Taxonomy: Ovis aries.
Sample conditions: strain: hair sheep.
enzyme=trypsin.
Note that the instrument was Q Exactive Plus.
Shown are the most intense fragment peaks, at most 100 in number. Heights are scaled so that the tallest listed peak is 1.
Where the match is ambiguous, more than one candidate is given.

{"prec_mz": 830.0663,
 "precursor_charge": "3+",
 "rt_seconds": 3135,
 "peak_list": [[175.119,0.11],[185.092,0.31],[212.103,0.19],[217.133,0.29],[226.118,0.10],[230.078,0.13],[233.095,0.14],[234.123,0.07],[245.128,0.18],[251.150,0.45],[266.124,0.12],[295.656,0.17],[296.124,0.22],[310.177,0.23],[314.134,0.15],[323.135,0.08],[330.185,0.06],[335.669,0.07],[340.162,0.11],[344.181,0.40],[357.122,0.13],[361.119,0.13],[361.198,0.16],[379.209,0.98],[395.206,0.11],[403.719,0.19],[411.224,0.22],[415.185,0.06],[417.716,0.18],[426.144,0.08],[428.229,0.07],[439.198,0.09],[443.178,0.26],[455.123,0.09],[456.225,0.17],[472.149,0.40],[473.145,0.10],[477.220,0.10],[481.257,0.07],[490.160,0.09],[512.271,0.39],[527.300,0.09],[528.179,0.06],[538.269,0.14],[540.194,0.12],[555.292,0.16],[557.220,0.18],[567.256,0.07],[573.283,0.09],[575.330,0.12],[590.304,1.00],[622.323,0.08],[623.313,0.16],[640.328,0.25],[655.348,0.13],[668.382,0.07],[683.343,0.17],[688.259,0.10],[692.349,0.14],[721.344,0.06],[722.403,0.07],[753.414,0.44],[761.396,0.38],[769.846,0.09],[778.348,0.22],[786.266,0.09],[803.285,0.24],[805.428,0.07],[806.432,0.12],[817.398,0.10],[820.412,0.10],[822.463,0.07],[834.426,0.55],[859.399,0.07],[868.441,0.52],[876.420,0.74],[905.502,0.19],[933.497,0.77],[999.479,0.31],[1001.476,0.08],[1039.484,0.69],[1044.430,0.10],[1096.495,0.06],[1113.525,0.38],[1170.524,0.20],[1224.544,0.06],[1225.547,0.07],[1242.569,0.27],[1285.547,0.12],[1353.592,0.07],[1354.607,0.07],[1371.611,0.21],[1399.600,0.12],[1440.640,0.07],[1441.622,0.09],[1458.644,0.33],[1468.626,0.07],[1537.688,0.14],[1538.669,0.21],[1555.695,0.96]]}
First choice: IHQPNPFVPSEENMDLQTTYK
Estimated confidence: confident, 99%
PTMs: none | Molecular formula: C110H166N28O36S | Calculated mass: 2487.1740 Da | Explained intensity: 71% | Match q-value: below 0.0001 | Species: Ovis aries | Observed mass: 2487.177 Da
Identified fragments:
y2: 310.177
y3: 411.224
y4: 512.271
y5: 640.328
y6: 753.414
y7: 868.441
y8: 999.479
y9: 1113.525
y10: 1242.569
y11: 1371.611
y12: 1458.644
y13: 1555.695
y13^2+: 778.348
b2: 251.150
b3: 379.209
b5: 590.304
b5^2+: 295.656
b6^2+: 344.181
b7: 834.426
b7^2+: 417.716
b8: 933.497
b18^2+: 1039.484
y5-H2O: 622.323
y9-NH3: 1096.495
y10-NH3: 1225.547
y11-H2O: 1353.592
y12-H2O: 1440.640
y12-NH3: 1441.622
y13-H2O: 1537.688
y13-NH3: 1538.669
b3-H2O: 361.198
b5-NH3: 573.283
b6-NH3^2+: 335.669
b7-NH3: 817.398
a7: 806.432
a8: 905.502
internal PS: 185.092
internal PN: 212.103
internal PF-CO: 217.133
internal QP: 226.118
internal PF: 245.128
internal HQ: 266.124
internal PSE-H2O: 296.124
internal PSE: 314.134
internal QPN: 340.162
internal NMD: 361.119
internal PSEE: 443.178
internal PNPF: 456.225
internal HQPN: 477.220
internal ENMD: 490.160
internal PNPFV: 555.292
internal PSEEN: 557.220
internal PSEENM: 688.259
y11-H2O M+1: 1354.607